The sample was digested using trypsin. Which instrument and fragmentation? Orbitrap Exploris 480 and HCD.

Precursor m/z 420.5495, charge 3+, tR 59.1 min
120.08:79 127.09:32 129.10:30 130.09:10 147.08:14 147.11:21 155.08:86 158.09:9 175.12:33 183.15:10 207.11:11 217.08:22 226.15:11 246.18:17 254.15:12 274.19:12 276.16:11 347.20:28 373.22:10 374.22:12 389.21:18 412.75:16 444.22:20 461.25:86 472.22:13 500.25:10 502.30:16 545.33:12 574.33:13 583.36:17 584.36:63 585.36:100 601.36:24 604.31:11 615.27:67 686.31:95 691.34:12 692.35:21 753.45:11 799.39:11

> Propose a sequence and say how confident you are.
#1 DRIDDALNATR (near certain, 99%)

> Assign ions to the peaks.
* 686.31 = b6+
* 461.25 = y4+
* 615.27 = b5+
* 175.12 = y1+
* 347.20 = y3+
* 444.22 = y4-NH3+
* 574.33 = y5+
* 799.39 = b7+
* 276.16 = y2+
* 500.25 = b4+
* 158.09 = y1-NH3+